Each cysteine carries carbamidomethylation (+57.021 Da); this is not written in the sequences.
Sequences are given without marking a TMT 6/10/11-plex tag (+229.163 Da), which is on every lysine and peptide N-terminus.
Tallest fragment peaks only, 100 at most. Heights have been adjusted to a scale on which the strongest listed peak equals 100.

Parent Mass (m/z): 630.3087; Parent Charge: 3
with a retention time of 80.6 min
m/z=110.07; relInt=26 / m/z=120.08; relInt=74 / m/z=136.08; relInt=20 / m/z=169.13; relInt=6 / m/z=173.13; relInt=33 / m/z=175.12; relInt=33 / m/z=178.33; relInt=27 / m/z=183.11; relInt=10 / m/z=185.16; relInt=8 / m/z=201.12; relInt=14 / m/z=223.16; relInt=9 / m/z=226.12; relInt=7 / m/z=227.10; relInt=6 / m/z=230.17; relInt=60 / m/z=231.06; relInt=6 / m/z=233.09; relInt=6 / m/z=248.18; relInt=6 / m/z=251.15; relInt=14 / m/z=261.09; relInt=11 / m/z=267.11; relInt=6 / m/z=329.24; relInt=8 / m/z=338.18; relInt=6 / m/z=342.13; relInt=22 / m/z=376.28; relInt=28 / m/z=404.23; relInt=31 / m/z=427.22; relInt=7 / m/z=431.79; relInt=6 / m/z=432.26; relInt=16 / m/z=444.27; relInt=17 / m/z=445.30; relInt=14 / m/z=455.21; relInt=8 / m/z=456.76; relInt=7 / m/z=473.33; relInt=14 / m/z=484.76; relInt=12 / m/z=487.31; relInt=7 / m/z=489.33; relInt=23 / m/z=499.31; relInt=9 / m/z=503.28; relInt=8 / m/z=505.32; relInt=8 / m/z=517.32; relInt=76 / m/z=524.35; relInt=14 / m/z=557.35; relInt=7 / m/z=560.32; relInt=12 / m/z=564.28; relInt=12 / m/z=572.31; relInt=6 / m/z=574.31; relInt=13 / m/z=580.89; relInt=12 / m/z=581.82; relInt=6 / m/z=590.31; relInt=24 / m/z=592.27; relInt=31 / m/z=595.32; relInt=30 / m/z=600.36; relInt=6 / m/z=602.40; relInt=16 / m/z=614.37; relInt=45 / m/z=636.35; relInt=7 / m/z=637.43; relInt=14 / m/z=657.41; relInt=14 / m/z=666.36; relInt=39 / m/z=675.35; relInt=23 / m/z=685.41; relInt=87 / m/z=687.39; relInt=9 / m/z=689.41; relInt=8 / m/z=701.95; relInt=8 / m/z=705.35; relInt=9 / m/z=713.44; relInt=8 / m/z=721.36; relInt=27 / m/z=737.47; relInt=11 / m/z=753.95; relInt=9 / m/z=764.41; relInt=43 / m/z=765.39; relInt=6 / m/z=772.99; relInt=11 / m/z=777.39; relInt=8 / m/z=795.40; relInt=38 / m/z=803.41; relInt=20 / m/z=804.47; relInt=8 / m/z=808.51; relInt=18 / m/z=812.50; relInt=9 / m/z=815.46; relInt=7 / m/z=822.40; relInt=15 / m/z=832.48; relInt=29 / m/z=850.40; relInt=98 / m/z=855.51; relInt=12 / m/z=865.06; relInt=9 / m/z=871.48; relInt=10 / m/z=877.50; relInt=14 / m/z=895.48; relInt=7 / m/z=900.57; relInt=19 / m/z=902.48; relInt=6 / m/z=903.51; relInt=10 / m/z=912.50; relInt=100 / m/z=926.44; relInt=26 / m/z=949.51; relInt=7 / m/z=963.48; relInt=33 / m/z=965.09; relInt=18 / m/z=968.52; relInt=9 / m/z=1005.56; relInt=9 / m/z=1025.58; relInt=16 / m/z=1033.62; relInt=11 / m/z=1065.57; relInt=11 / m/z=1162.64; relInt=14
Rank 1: WSSMEIMEAYSVAR
Reliability: very likely, 95%
Other possibilities: none found
Modifications: only the fixed ones
Formula: C80[13C]4H130N19[15N]O25S2
Calculated monoisotopic mass: 1887.9062 Da
Bond coverage: 10 of 13
Protein match: Voltage-gated potassium channel subunit beta-2 (KCNAB2, Q13303)
Location: 190-203
Protein's organism: Homo sapiens
Residues the ladder does not order: W1-S2, S11-A13
Explained peaks:
136.08 → imm(Y)
175.12 → y1
230.17 → whole tag
432.26 → y4
455.21 → y8-NH3++
503.28 → b2
572.31 → b3-H2O
590.31 → b3
595.32 → y5
666.36 → y6
721.36 → b4
777.39 → y7-H2O
795.40 → y7
822.40 → a5
850.40 → b5
926.44 → y8
963.48 → b6

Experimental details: This one is from Homo sapiens. Experimental condition: material: cultured cells. The digest was prepared with trypsin. Peptides were fragmented with HCD and the spectra were recorded on Orbitrap Fusion Lumos.